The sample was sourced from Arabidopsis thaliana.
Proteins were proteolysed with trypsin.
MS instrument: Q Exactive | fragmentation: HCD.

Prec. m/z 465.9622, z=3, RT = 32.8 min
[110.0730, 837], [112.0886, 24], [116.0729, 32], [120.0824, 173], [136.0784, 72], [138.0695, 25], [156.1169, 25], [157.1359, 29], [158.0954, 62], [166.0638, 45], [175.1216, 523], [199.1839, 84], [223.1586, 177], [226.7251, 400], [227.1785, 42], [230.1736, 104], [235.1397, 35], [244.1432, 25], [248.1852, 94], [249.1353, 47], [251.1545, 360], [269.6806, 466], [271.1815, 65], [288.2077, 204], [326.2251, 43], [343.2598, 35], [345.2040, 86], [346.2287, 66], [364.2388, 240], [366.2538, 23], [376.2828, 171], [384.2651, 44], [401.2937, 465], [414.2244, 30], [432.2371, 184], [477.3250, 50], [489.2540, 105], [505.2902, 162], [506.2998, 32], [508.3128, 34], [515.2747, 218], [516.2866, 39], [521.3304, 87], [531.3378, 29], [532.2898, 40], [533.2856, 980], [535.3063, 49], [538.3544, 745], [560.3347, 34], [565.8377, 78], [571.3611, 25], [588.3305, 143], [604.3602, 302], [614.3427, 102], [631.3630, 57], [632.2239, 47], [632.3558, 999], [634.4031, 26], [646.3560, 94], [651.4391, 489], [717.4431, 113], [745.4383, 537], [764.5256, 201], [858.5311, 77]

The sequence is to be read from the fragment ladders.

The precursor appears at m/z 465.9622 with charge 3+; its neutral mass is 1394.865 Da.

y ladder (C-terminus first), start = water + proton (19.018):
y1 175.1216: +156.1038 = R
y2 288.2077: +113.0861 = L/I
y3 401.2937: +113.0860 = L/I
y4 538.3544: +137.0607 = H
y5 651.4391: +113.0847 = L/I
y6 764.5256: +113.0865 = L/I
Gap between the last y ion and the whole peptide (MH+): 631.35 = a gap, left open

b ions, from the N-terminus, starting at a proton (1.007):
b1 345.2040: +344.1967 = D with the terminal +229.16
b2 432.2371: +87.0331 = S
b3 533.2856: +101.0485 = T
b4 632.3558: +99.0702 = V
b5 745.4383: +113.0825 = L/I
b6 858.5311: +113.0928 = L/I

This spectrum was matched to (tmt)-DSTVLLHLLR, which has a computed mass of 1394.845 Da. These steps cannot tell L from I.

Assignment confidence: confident, 99%
Annotation: 175.1216 (y1) | 288.2077 (y2) | 401.2937 (y3) | 538.3544 (y4) | 269.6806 (y4^2+) | 651.4391 (y5) | 326.2251 (y5^2+) | 764.5256 (y6) | 345.2040 (b1) | 432.2371 (b2) | 533.2856 (b3) | 632.3558 (b4) | 745.4383 (b5) | 858.5311 (b6) | 158.0954 (y1-NH3) | 271.1815 (y2-NH3) | 384.2651 (y3-NH3) | 521.3304 (y4-NH3) | 414.2244 (b2-H2O) | 515.2747 (b3-H2O) | 614.3427 (b4-H2O) | 505.2902 (a3) | 604.3602 (a4) | 717.4431 (a5) | 199.1839 (int(LL-CO)) | 223.1586 (int(LH-CO)) | 227.1785 (int(LL)) | 251.1545 (int(LH)) | 364.2388 (int(LLH)) | 477.3250 (int(LLHL)) | 110.0730 (Imm-H) | 112.0886 (Imm-R-NH3) | 230.1736 (cleaved tag) | 506.2998 (a3 isotope) | 516.2866 (b3-H2O isotope)